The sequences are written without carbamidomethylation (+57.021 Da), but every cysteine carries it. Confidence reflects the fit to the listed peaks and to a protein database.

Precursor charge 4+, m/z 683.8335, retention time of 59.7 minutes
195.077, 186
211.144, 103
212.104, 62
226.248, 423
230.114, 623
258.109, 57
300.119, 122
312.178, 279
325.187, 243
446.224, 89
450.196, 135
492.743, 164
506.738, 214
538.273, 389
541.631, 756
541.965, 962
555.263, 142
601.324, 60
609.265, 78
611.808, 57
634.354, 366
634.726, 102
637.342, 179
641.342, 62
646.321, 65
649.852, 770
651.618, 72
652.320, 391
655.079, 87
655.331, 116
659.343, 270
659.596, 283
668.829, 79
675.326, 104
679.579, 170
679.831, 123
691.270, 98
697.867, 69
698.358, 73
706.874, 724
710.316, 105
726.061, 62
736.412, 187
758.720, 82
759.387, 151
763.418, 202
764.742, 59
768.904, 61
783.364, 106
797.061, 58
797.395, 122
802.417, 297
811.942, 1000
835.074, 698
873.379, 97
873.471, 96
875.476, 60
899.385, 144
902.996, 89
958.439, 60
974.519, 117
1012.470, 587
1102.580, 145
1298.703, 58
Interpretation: TQNDGGEKS(+79.97)IPINPVQTHVVPEHR (confidence 95%)
Calculated mass: 2731.3079 Da
Intensity explained: 74%
Cleavages seen: 15 of 23
Stretches of unproven order: T1-Q2, G5-I10, P21-E22, H23-R24
Assigned peaks: {"internal IP": 211.144, "b2-H2O+": 212.104, "b2+": 230.114, "y2+": 312.178, "internal PIN": 325.187, "b9-H3PO4++": 450.196, "b10-H3PO4++": 506.738, "y4+": 538.273, "y14+++": 541.631, "y14+++ iso1": 541.965, "b11-H3PO4++": 555.263, "y10++": 601.324, "b12-H3PO4++": 611.808, "y5+": 637.342, "y11-NH3++": 641.342, "y11++": 649.852, "parent-H3PO4++++": 659.343, "parent-H3PO4++++ iso1": 659.596, "b13-H3PO4++": 668.829, "parent-NH3++++": 679.579, "parent-NH3++++ iso1": 679.831, "y12-H2O++": 697.867, "y12-NH3++": 698.358, "y12++": 706.874, "y6+": 736.412, "y20+++": 758.720, "y13++": 763.418, "y21+++": 797.061, "y21+++ iso1": 797.395, "y14++": 811.942, "y22+++": 835.074, "y7+": 873.471, "b9-H3PO4+": 899.385, "y16-H3PO4++": 902.996, "y8+": 974.519, "b10-H3PO4+": 1012.470, "y9+": 1102.580, "y11+": 1298.703}

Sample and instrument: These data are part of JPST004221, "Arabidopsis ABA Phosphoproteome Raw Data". This one is from Arabidopsis thaliana. Sample details: strain: Col-0; genotype: wild type; material: shoot; treatment: abscisic acid (ABA); dose: 50 µM; time: 90 min; extract: phosphopeptide enrichment (HAMMOC). Protease: trypsin. How were the spectra acquired? On Q Exactive, using HCD.